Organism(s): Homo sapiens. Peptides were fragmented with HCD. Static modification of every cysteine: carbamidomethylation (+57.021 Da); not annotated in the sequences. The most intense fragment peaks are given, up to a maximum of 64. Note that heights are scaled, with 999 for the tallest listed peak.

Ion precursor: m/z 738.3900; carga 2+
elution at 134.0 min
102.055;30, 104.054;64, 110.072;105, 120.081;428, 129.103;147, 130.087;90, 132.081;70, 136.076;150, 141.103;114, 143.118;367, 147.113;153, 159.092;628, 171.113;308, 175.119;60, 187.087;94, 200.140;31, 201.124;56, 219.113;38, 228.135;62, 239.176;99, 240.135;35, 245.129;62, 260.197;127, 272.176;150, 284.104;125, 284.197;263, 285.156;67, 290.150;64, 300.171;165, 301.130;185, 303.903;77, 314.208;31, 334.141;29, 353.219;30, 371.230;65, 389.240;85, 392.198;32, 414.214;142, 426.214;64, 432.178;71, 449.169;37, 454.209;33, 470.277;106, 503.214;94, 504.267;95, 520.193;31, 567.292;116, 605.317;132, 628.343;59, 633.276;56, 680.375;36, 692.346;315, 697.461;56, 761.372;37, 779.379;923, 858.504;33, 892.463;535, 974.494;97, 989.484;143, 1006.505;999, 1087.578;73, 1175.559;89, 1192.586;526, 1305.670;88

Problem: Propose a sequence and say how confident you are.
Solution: {"GLLWNLSSTDELK": 0.99}

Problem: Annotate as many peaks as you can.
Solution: 102.055 (imm. E); 129.103 (y1-18); 130.087 (y1-17); 143.118 (a2); 147.113 (y1); 159.092 (imm. W); 171.113 (b2); 200.140 (internal NL-28); 201.124 (internal LS); 228.135 (internal NL); 260.197 (y2); 272.176 (internal LW-28); 284.197 (b3); 300.171 (internal LW); 301.130 (internal WN); 371.230 (y3-18); 389.240 (y3); 414.214 (internal LWN); 470.277 (b4); 504.267 (y4); 567.292 (b5-17); 605.317 (y5); 680.375 (b6-17); 692.346 (y6); 761.372 (y7-18); 779.379 (y7); 892.463 (y8); 989.484 (y9-17); 1006.505 (y9); 1175.559 (y10-17); 1192.586 (y10); 1305.670 (y11)

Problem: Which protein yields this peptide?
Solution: Plakophilin-1 (PKP1, Q13835), residues 352 to 364.

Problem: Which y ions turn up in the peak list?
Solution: y1, y2, y3, y4, y5, y6, y7, y8, y9, y10 and y11.